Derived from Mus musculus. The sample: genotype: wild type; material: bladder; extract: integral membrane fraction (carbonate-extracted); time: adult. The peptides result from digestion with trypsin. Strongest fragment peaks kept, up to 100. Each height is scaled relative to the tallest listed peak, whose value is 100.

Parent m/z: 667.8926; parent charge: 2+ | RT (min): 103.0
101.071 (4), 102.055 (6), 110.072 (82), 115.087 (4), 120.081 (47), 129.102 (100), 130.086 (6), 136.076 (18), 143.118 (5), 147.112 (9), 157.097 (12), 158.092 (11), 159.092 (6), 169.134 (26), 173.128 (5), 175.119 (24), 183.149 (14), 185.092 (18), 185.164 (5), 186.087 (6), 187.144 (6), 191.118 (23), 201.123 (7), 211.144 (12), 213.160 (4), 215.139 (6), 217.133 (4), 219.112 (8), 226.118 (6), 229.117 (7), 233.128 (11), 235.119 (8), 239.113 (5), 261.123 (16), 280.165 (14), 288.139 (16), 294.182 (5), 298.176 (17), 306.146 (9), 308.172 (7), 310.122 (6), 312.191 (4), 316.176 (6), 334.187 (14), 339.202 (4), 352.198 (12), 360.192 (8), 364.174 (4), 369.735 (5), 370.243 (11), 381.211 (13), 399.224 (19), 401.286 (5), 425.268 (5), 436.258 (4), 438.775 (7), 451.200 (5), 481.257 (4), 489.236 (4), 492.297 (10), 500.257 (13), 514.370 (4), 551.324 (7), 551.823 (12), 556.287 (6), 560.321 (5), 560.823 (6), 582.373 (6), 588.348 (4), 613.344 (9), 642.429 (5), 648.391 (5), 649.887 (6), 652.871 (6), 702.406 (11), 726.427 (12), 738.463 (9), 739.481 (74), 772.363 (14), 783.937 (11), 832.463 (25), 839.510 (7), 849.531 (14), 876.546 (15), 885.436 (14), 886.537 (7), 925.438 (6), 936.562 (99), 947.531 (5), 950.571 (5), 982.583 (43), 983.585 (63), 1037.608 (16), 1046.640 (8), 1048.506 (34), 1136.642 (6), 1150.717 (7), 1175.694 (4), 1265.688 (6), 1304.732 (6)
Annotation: 175.119 (y1 +R), 500.257 (y5), 613.344 (y6 +L), 726.427 (y7 +L), 839.510 (y8 +I), 936.562 (y9 +P), 1037.608 (y10 +T), 185.092 (b2 +SP), 298.176 (b3 +L), 399.224 (b4 +T), 158.092 (y1-NH3), 280.165 (b3-H2O), 381.211 (b4-H2O), 157.097 (a2), 294.182 (int PLT-H2O), 312.191 (int PLT)
ID: SPLTPILLGNPGR (confidence 0.99)
Modified residues: none; Molecular formula: C60H103N17O17; Calculated mass: 1333.7718 Da; Share of listed intensity explained: 21%; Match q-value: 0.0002; Protein match: 11-beta-hydroxysteroid dehydrogenase 1 (Hsd11b1, P50172); Position in protein: 261-273; Protein's organism: Mus musculus; Order not shown by the fragments: S1-P2, G9-G12
Looks chimeric with: AFTGFIVEADTPGIHIGKK (3+, m/z 667.70): 147.112 (y1), 219.112 (b2), 582.373 (y5), 849.531 (y8), 1136.642 (y11), 1265.688 (y12)